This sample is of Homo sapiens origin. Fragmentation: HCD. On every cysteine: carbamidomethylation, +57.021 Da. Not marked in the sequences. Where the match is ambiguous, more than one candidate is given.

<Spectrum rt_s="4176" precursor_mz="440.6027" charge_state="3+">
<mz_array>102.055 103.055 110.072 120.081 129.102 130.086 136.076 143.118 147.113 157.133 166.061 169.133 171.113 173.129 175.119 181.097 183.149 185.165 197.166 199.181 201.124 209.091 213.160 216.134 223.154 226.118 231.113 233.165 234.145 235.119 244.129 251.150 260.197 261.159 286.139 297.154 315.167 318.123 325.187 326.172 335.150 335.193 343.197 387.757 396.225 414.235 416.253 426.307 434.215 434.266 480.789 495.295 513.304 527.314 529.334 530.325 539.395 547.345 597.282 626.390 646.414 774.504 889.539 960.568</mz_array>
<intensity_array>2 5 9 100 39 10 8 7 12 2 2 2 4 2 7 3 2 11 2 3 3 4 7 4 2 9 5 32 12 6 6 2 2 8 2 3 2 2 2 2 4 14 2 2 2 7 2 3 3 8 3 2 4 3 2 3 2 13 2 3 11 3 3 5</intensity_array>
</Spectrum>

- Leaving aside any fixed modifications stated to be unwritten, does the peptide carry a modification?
  None to report.

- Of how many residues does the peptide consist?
  12 residues in total.

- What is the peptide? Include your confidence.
  #1 FLVADKVIVTSK, 99%

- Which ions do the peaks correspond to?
  imm. F: 120.081
y1-H2O: 129.102
y1-NH3: 130.086
int VA-CO: 143.118
y1: 147.113
int VA: 171.113
int VT-CO: 173.129
int LV-CO: 185.165
int VT: 201.124
int LV: 213.160
y2-H2O: 216.134
a2: 233.165
y2: 234.145
int DK: 244.129
b2: 261.159
int VAD: 286.139
int ADK: 315.167
y3: 335.193
int DKV: 343.197
y7^2: 387.757
int VADK: 414.235
y4-H2O: 416.253
y9^2: 480.789
y5-H2O: 529.334
y10^2: 530.325
y5: 547.345
y6: 646.414
y7: 774.504
y8: 889.539
y9: 960.568

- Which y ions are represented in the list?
  y1, y2, y3, y5, y6, y7, y8, y9 and y10.

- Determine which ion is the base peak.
  m/z 120.081: imm. F, the immonium ion of phenylalanine.

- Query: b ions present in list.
  b2.

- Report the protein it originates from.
  Endoplasmin (HSP90B1, P14625), residues 203 to 214.